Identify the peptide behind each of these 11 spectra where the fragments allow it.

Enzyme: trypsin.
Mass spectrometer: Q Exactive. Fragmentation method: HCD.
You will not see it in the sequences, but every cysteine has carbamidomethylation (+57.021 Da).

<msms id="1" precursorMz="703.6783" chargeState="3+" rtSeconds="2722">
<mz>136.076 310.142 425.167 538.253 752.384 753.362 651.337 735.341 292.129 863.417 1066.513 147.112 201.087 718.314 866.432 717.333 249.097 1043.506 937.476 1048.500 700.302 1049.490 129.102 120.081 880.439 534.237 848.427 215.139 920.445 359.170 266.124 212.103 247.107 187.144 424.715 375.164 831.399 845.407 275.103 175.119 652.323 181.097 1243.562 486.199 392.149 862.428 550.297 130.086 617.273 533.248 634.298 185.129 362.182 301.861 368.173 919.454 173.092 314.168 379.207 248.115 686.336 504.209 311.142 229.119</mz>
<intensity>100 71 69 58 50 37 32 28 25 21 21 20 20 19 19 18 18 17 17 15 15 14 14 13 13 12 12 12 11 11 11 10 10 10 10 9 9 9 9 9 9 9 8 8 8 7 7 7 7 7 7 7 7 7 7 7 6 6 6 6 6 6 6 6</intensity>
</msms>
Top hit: QHIGDTTLAEYQTIIDM[Dioxidation]K (highly likely)
Calculated mass: 2108.0096 Da
Error: +1.7 ppm
Bonds covered: 12 of 17
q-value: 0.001
Order not shown by the fragments: Q1-H2, G4-L8
Identified fragments: 147.112 (y1+), 310.142 (y2+), 425.167 (y3+), 538.253 (y4+), 651.337 (y5+), 752.384 (y6+), 880.439 (y7+), 1043.506 (y8+), 266.124 (b2+), 379.207 (b3+), 866.432 (b8+), 937.476 (b9+), 1066.513 (b10+), 129.102 (y1-H2O+), 130.086 (y1-NH3+), 292.129 (y2-H2O+), 862.428 (y7-H2O+), 863.417 (y7-NH3+), 248.115 (b2-H2O+), 249.097 (b2-NH3+), 362.182 (b3-NH3+), 533.248 (b5-H2O+), 634.298 (b6-H2O+), 735.341 (b7-H2O+), 368.173 (b7-H2O++), 848.427 (b8-H2O+), 424.715 (b8-H2O++), 919.454 (b9-H2O+), 920.445 (b9-NH3+), 1048.500 (b10-H2O+), 1049.490 (b10-NH3+), 173.092 (internal AE-CO), 185.129 (internal LA), 187.144 (internal TL-CO), 201.087 (internal AE), 215.139 (internal TL), 229.119 (internal ID), 314.168 (internal LAE), 392.149 (internal IDM[Dioxidation]), 136.076 (immonium Y)

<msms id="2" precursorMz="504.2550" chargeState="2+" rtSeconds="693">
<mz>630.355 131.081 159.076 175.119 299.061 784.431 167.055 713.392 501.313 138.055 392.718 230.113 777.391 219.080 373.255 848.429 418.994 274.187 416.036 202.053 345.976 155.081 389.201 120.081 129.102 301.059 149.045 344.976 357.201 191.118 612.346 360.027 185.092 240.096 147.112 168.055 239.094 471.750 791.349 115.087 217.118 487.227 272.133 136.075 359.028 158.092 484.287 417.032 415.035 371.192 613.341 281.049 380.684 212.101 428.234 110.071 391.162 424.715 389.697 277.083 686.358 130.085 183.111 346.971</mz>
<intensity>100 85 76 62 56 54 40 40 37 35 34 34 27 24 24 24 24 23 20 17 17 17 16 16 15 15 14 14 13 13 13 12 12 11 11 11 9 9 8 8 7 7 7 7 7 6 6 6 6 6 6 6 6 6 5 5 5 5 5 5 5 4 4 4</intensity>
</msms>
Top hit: SAAM[Oxidation]EQVVR at M+1 (almost certain)
Calculated mass: 1005.4913 Da
Bonds covered: 7 of 8
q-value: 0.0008
Order not shown by the fragments: S1-A2
Identified fragments: 175.119 (y1+), 274.187 (y2+), 373.255 (y3+), 501.313 (y4+), 630.355 (y5+), 777.391 (y6+), 389.201 (y6++), 848.429 (y7+), 424.715 (y7++), 159.076 (b2+), 230.113 (b3+), 158.092 (y1-NH3+), 484.287 (y4-NH3+), 612.346 (y5-H2O+), 713.392 (y6-CH4SO+), 357.201 (y6-CH4SO++), 380.684 (y6-NH3++), 784.431 (y7-CH4SO+), 392.718 (y7-CH4SO++), 212.101 (b3-H2O+), 131.081 (a2+), 471.750 (p-CH4SO++), 219.080 (internal AM[Oxidation]), 277.083 (internal M[Oxidation]E)

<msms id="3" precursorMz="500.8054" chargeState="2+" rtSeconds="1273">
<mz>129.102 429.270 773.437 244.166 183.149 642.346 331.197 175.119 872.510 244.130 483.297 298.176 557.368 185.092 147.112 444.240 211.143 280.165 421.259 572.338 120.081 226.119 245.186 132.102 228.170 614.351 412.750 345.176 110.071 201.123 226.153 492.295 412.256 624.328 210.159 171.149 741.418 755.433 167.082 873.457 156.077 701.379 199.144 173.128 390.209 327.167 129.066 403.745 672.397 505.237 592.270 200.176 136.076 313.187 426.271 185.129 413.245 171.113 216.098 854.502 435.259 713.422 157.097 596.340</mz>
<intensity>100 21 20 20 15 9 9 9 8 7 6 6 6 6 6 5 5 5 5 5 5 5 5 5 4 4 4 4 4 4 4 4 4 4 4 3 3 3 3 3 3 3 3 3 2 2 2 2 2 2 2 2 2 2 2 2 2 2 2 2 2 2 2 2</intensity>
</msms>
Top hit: KVTDKPSLL (almost certain)
Calculated mass: 999.5964 Da
Error: -0.2 ppm
Bonds covered: 7 of 8
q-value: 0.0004
Order not shown by the fragments: P6-S7
Identified fragments: 132.102 (y1+), 245.186 (y2+), 429.270 (y4+), 557.368 (y5+), 672.397 (y6+), 773.437 (y7+), 872.510 (y8+), 228.170 (b2+), 444.240 (b4+), 572.338 (b5+), 435.259 (b8++), 755.433 (y7-H2O+), 854.502 (y8-H2O+), 210.159 (b2-H2O+), 211.143 (b2-NH3+), 200.176 (a2+), 492.295 (p-NH3++), 280.165 (internal PSL-H2O), 298.176 (internal PSL), 313.187 (internal KPS), 327.167 (internal TDK-H2O), 345.176 (internal TDK), 426.271 (internal KPSL)

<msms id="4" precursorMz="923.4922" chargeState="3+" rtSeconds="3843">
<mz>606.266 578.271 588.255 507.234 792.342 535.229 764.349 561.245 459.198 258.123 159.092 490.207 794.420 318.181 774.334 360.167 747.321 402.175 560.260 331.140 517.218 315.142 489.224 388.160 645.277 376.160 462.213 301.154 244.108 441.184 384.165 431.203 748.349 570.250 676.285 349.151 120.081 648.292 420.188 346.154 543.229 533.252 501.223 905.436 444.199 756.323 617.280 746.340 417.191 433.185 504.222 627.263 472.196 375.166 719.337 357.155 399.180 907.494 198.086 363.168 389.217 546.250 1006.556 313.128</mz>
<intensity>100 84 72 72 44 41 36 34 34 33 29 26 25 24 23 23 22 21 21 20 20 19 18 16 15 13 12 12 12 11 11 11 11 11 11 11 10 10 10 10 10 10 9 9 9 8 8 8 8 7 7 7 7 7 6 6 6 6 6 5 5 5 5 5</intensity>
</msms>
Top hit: NTVGVGVNRPGSFAEYLVIPAFNAFK at M+1 (about even)
Identified fragments: 794.420 (y7+), 907.494 (y8+), 1006.556 (y9+), 198.086 (b2-H2O+), 120.081 (immonium F)

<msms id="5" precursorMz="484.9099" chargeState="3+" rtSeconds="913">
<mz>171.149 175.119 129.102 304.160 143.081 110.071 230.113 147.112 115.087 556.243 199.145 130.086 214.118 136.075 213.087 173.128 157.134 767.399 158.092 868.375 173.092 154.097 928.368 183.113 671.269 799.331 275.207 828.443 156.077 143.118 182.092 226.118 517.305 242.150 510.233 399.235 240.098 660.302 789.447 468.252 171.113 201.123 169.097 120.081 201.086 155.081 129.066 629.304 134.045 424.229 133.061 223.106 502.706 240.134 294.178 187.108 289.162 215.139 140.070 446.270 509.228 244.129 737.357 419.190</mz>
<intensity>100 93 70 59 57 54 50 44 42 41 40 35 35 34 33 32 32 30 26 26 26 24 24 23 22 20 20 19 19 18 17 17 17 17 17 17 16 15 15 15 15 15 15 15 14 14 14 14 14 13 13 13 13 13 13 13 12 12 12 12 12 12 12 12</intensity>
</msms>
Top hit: VVAAAIEQN[Deamidated]HDER (almost certain)
Calculated mass: 1451.7005 Da
Error: +5.1 ppm
Bonds covered: 8 of 12
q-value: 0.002
Order not shown by the fragments: A3-I6
Identified fragments: 175.119 (y1+), 304.160 (y2+), 419.190 (y3+), 556.243 (y4+), 671.269 (y5+), 799.331 (y6+), 928.368 (y7+), 199.145 (b2+), 158.092 (y1-NH3+), 171.149 (a2+), 214.118 (internal AAA), 242.150 (internal VAA), 110.071 (immonium H)

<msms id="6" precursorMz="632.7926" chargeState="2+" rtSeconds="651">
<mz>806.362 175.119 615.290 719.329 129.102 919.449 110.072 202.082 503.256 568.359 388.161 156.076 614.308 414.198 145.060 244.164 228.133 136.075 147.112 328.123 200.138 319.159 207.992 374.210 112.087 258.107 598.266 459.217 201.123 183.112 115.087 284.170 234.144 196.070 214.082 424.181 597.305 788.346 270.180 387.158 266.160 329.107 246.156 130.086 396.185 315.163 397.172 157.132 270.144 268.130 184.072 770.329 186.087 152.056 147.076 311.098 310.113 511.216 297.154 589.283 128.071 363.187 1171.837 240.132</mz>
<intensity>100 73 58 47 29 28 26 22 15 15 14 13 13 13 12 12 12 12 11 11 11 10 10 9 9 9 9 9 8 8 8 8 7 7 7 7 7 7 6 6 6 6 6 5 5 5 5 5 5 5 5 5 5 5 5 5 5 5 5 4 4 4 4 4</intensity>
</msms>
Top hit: GSSNLSSEEQAR (almost certain)
Calculated mass: 1263.5691 Da
Error: +1.2 ppm
Bonds covered: 8 of 11
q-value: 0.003
Order not shown by the fragments: G1-S2, S3-N4, S7-E8
Identified fragments: 175.119 (y1+), 246.156 (y2+), 374.210 (y3+), 503.256 (y4+), 719.329 (y6+), 806.362 (y7+), 919.449 (y8+), 145.060 (b2+), 459.217 (b5+), 788.346 (y7-H2O+), 214.082 (b3-H2O+), 328.123 (b4-H2O+), 329.107 (b4-NH3+), 183.112 (internal LS-H2O), 184.072 (internal SN-H2O), 200.138 (internal NL-CO), 201.123 (internal LS), 202.082 (internal SN), 228.133 (internal NL), 258.107 (internal EQ), 297.154 (internal SNL-H2O), 315.163 (internal SNL), 112.087 (immonium R-NH3)

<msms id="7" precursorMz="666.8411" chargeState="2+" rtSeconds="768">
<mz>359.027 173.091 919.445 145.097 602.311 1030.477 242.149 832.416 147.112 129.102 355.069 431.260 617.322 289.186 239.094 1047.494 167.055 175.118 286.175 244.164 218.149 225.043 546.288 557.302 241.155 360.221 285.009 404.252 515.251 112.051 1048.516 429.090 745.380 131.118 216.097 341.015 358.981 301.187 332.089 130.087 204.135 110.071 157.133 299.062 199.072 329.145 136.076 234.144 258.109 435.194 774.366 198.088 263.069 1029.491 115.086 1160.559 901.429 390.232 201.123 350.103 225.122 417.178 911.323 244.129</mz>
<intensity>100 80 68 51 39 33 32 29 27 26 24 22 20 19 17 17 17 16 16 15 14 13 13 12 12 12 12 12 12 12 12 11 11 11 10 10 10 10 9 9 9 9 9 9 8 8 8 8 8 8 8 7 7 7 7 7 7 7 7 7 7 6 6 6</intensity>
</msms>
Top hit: TAIQSSQADAAAAK (almost certain)
Calculated mass: 1331.6681 Da
Error: -0.3 ppm
Bonds covered: 12 of 13
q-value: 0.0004
Order not shown by the fragments: T1-A2
Identified fragments: 147.112 (y1+), 218.149 (y2+), 289.186 (y3+), 360.221 (y4+), 431.260 (y5+), 546.288 (y6+), 617.322 (y7+), 745.380 (y8+), 832.416 (y9+), 919.445 (y10+), 1047.494 (y11+), 173.091 (b2+), 286.175 (b3+), 129.102 (y1-H2O+), 130.087 (y1-NH3+), 201.123 (y2-NH3+), 901.429 (y10-H2O+), 1029.491 (y11-H2O+), 1030.477 (y11-NH3+), 515.251 (y11-H2O++), 145.097 (a2+), 198.088 (internal QS-H2O), 216.097 (internal QS), 242.149 (internal IQ), 258.109 (internal ADA), 329.145 (internal ADAA)

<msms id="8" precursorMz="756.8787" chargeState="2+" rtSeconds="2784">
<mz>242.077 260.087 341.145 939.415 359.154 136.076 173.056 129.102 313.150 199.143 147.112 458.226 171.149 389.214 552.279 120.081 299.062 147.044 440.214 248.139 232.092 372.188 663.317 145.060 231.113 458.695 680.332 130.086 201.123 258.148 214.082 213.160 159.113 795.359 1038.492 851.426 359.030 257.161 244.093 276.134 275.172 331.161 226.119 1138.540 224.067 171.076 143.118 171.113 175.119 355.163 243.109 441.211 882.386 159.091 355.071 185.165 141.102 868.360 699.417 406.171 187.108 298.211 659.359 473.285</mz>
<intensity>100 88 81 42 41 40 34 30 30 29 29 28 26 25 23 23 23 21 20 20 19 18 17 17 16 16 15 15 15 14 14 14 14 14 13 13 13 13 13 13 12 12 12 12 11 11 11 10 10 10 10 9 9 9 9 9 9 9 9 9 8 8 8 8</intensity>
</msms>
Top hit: QFVTWNQTDFVK (about even)
Identified fragments: 147.112 (y1+), 851.426 (y7+), 1138.540 (y9+), 276.134 (b2+), 129.102 (y1-H2O+), 130.086 (y1-NH3+), 248.139 (a2+), 120.081 (immonium F), 159.091 (immonium W)

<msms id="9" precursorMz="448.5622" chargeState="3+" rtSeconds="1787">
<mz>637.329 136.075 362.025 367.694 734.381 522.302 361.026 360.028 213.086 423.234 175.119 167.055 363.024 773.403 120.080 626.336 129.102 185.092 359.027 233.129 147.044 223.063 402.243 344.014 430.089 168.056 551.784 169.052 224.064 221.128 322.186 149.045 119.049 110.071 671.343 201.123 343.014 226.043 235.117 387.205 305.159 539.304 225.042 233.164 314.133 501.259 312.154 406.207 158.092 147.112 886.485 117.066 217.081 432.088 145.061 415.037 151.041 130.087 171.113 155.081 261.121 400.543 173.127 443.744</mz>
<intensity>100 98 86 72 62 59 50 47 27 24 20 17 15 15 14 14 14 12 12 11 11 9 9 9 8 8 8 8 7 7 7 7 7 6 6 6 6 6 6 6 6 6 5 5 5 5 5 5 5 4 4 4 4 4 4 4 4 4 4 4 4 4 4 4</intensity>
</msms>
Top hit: SGPTDIFSHQVR (highly likely)
Calculated mass: 1342.6630 Da
Error: +1.3 ppm
Bonds covered: 9 of 11
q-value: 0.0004
Order not shown by the fragments: S1-G2, Q10-V11
Identified fragments: 175.119 (y1+), 402.243 (y3+), 539.304 (y4+), 626.336 (y5+), 773.403 (y6+), 387.205 (y6++), 886.485 (y7+), 443.744 (y7++), 501.259 (y8++), 551.784 (y9++), 400.543 (y10+++), 145.061 (b2+), 158.092 (y1-NH3+), 305.159 (y5-NH3++), 117.066 (a2+), 110.071 (immonium H), 120.080 (immonium F)

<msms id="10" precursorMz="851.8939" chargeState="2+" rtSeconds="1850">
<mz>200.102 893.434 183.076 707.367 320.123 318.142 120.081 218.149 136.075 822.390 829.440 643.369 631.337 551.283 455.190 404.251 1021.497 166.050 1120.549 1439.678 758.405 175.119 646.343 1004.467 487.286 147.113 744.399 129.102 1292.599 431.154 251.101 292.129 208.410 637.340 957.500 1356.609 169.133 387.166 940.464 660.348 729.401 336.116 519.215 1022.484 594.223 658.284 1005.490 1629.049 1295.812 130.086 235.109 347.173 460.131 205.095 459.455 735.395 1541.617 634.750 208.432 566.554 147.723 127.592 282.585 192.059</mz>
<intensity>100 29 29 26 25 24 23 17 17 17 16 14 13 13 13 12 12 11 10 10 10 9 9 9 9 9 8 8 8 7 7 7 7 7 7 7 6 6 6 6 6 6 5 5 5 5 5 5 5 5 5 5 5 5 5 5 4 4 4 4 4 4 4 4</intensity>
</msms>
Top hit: AQFGDYQAN[Deamidated]GVM[Oxidation]SVAK (almost certain)
Calculated mass: 1701.7668 Da
Error: +3.8 ppm
Bonds covered: 11 of 15
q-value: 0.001
Order not shown by the fragments: A1-Q2, G4-D5, G10-V11, S13-V14
Identified fragments: 147.113 (y1+), 218.149 (y2+), 404.251 (y4+), 551.283 (y5+), 707.367 (y7+), 822.390 (y8+), 893.434 (y9+), 1021.497 (y10+), 1356.609 (y13+), 200.102 (b2+), 347.173 (b3+), 519.215 (b5+), 129.102 (y1-H2O+), 130.086 (y1-NH3+), 487.286 (y5-CH4SO+), 758.405 (y8-CH4SO+), 829.440 (y9-CH4SO+), 957.500 (y10-CH4SO+), 1004.467 (y10-NH3+), 1439.678 (y14-CH4SO+), 183.076 (b2-NH3+), 387.166 (b4-NH3+), 205.095 (internal FG), 292.129 (internal YQ), 320.123 (internal FGD), 336.116 (internal GDY), 120.081 (immonium F), 136.075 (immonium Y)

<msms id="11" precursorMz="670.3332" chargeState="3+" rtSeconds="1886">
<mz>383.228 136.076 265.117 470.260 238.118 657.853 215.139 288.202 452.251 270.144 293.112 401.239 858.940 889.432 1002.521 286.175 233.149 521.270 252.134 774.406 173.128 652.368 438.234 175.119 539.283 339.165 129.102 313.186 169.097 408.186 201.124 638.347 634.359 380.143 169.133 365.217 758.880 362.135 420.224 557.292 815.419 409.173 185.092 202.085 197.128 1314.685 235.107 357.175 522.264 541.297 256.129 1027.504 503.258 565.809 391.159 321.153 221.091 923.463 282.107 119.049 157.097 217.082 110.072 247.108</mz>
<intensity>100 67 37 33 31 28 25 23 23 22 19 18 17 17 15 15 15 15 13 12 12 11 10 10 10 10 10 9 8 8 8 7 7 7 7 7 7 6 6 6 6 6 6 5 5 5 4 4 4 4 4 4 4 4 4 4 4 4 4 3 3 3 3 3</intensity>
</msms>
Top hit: YESLSDPSKLDSNK[Acetyl]DLR (highly likely)
Calculated mass: 2007.9749 Da
Error: +1.4 ppm
Bonds covered: 11 of 16
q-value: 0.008
Order not shown by the fragments: S5-D6, P7-S8, S12-D15
Identified fragments: 175.119 (y1+), 288.202 (y2+), 774.406 (y6+), 889.432 (y7+), 1002.521 (y8+), 565.809 (y9++), 1314.685 (y11+), 657.853 (y11++), 758.880 (y13++), 815.419 (y14++), 858.940 (y15++), 923.463 (y16++), 293.112 (b2+), 380.143 (b3+), 557.292 (y9-NH3++), 362.135 (b3-H2O+), 265.117 (a2+), 313.186 (internal PSK), 541.297 (internal PSKLD), 136.076 (immonium Y)